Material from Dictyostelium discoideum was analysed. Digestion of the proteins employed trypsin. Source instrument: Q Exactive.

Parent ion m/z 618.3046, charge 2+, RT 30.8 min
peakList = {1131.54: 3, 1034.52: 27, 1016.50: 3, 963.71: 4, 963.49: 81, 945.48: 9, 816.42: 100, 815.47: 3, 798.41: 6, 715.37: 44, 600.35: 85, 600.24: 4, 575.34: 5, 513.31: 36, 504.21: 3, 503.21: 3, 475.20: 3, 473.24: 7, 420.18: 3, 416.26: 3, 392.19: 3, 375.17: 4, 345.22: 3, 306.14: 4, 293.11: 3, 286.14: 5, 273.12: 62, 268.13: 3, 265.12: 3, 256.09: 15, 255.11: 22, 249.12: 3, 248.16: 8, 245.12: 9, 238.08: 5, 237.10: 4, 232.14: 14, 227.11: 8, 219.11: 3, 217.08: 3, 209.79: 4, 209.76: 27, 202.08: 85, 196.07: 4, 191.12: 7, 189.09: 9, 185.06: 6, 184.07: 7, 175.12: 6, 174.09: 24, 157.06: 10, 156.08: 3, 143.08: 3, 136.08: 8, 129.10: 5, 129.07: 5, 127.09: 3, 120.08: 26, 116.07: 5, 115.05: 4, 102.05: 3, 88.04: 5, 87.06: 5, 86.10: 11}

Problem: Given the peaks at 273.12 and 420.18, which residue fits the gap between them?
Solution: The gap is 147.06, which matches phenylalanine (F), residue mass 147.07.

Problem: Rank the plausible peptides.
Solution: NSAFTDSPALGR [99%]

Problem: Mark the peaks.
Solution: 175.12 = y_1+, 232.14 = y_2+, 345.22 = y_3+, 416.26 = y_4+, 513.31 = y_5+, 600.35 = y_6+, 715.37 = y_7+, 816.42 = y_8+, 963.49 = y_9+, 1034.52 = y_10+, 202.08 = b_2+, 273.12 = b_3+, 420.18 = b_4+, 798.41 = y_8-H2O+, 945.48 = y_9-H2O+, 473.24 = y_9-H2O++, 184.07 = b_2-H2O+, 185.06 = b_2-NH3+, 255.11 = b_3-H2O+, 256.09 = b_3-NH3+, 504.21 = b_5-NH3+, 87.06 = a_1+, 174.09 = a_2+, 245.12 = a_3+, 392.19 = a_4+, 189.09 = internal TD-CO, 191.12 = internal AF-CO, 217.08 = internal TD, 219.11 = internal AF, 249.12 = internal FT, 306.14 = internal SAF, 86.10 = Imm-L/I, 88.04 = Imm-D, 120.08 = Imm-F

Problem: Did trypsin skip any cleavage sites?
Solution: None present.